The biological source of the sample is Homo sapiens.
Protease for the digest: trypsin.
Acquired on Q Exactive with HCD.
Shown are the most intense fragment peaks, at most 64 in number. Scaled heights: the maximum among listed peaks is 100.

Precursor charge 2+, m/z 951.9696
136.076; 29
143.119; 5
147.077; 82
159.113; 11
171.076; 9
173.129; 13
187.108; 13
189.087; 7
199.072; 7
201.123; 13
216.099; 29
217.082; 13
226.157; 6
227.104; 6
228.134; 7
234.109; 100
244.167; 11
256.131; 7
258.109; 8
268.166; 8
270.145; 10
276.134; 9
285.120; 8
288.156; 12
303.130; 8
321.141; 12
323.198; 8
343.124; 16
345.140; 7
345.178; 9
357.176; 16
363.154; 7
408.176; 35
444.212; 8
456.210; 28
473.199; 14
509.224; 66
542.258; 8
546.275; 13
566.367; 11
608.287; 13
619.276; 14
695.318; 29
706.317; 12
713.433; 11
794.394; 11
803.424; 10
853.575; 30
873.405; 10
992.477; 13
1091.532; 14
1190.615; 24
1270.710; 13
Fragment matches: 147.08: y1+ +Q, 234.11: y2+ +S, 321.14: y3+ +S, 408.18: y4+ +S, 509.22: y5+ +T, 608.29: y6+ +V, 695.32: y7+ +S, 794.39: y8+ +V, 216.10: b2+ +QS, 303.13: b3+ +S, 217.08: y2-NH3+, 199.07: b2-NH3+, 285.12: b3-H2O+, 343.12: b4-NH3+, 456.21: b5-NH3+, 619.28: b6-NH3+, 706.32: b7-NH3+, 992.48: b10-H2O+, 1091.53: b11-H2O+, 1190.62: b12-H2O+, 159.11: int(SV-CO), 171.08: int(TS-H2O), 173.13: int(SL-CO), 187.11: int(SV), 189.09: int(TS), 201.12: int(SL), 270.15: int(SLS-H2O), 288.16: int(SLS), 345.18: int(SSGL), 363.15: int(TSSS), 136.08: Imm-Y
Hits:
  QSSGLYSLSSVVSVTSSSQ 99%
PTMs: none | Formula: C79H131N21O33 | Bond coverage: 10 of 18 | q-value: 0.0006 | Measured neutral mass: 1901.925 Da | Termini: one end was not made by the enzyme | Residues the ladder does not order: Q1-S2, G4-V11